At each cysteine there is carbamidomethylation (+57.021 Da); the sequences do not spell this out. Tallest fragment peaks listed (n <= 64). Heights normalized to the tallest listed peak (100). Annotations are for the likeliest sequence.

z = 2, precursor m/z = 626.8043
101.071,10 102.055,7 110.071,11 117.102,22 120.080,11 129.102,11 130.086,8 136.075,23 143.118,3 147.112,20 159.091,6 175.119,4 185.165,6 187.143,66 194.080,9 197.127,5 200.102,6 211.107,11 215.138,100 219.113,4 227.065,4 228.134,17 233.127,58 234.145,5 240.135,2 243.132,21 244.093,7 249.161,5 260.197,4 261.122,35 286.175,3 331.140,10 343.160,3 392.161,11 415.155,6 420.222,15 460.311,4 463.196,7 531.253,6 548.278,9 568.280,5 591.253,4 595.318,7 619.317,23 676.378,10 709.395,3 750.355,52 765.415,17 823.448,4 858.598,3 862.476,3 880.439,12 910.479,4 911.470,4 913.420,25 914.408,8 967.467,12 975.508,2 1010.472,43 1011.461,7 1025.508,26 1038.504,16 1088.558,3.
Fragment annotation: y1 +K (147.112) | y2 +S (234.145) | y3 +W (420.222) | y4 +Q (548.278) | y5 +A (619.317) | y6 +M (750.355) | y7 +Y (913.420) | y8 +P (1010.472) | b2 +LE (243.132) | y1-H2O (129.102) | y1-NH3 (130.086) | y4-NH3 (531.253) | a2 (215.138) | internal-AQ (200.102) | internal-PY-CO (233.127) | internal-PY (261.122) | internal-MAQ (331.140) | internal-PYM (392.161) | internal-PYMA (463.196) | internal-PYMAQ (591.253) | imm(Q) (101.071) | imm(E) (102.055) | imm(Y) (136.075) | imm(W) (159.091)
Candidate peptides:
1. LEPYMAQWSK: 0.99
Modified residues: none; Bonds covered: 8 of 9; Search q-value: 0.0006; Residues whose order the peaks leave open: L1-E2

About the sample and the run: Protease used: trypsin. Instrument: Q Exactive. The software merged each recognised isotope cluster into one peak at charge 1.